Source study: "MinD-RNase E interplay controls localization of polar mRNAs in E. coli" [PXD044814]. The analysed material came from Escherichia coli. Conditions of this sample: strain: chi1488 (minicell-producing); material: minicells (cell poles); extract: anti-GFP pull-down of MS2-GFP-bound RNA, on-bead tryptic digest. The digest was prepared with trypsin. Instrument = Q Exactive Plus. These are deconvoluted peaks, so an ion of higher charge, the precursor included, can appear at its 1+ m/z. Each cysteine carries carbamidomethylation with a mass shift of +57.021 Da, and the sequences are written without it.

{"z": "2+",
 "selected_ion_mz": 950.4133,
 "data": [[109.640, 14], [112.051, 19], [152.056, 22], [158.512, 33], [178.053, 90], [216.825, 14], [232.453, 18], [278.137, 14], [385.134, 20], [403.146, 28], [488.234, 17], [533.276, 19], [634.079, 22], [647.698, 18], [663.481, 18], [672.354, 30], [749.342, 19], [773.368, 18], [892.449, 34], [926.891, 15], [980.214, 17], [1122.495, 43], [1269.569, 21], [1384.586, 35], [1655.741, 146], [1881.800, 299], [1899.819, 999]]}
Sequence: EDGTIDFDDGSKTENTR
Reliability: fairly high
Modifications: none; Calculated mass: 1898.8130 Da; Cleavages seen: 6 of 16; Neutral mass: 1898.812 Da; Residues the ladder does not order: E1-D2, G3-T4, G10-R17
Interpreted peaks: 892.449: y8, 1122.495: y10, 1269.569: y11, 1384.586: y12, 749.342: y13^2, 1655.741: y15, 403.146: b4, 385.134: b4-H2O, 1899.819: precursor